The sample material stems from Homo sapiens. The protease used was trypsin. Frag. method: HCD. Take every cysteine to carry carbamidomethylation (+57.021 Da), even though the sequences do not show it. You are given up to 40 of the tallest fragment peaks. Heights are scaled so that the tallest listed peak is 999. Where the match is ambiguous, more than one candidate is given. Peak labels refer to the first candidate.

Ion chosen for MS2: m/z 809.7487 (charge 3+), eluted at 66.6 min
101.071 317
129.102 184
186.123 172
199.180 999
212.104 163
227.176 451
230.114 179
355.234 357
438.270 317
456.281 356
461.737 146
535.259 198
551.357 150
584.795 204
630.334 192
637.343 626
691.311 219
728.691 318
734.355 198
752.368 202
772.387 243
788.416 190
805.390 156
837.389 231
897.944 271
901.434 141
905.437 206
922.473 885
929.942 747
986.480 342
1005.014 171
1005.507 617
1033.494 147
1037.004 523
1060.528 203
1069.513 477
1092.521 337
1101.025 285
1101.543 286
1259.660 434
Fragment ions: 637.343 y5, 752.368 y6 +D, 922.473 y8 +LG, 461.737 y8++, 1069.513 y9 +M[Oxidation], 535.259 y9++, 584.795 y10++ +V, 837.389 y15++, 901.434 y16++ +K, 929.942 y17++ +G, 986.480 y18++ +I, 1037.004 y19++ +T, 1101.025 y20++ +Q, 227.176 b2 +LL, 355.234 b3 +Q, 456.281 b4 +T, 1259.660 b12, 630.334 b12++, 129.102 y1-H2O, 734.355 y6-H2O, 905.437 y8-NH3, 1005.507 y9-CH4SO, 897.944 y17-CH4SO++, 1005.014 y19-CH4SO++, 1092.521 y20-NH3++, 438.270 b4-H2O, 551.357 b5-H2O, 199.180 a2, 788.416 parent-CH4SO+++, 186.123 GK internal, 212.104 QT-H2O internal, 230.114 QT internal, 101.071 immonium Q
Candidates:
- LLQTIGKGEFGDVM[Oxidation]LGDYRGNK (prob. 98%)
Theoretical neutral mass: 2426.2264 Da | Source protein: Tyrosine-protein kinase CSK (CSK, P41240) | Organism: Homo sapiens | Precursor neutral mass: 2426.224 Da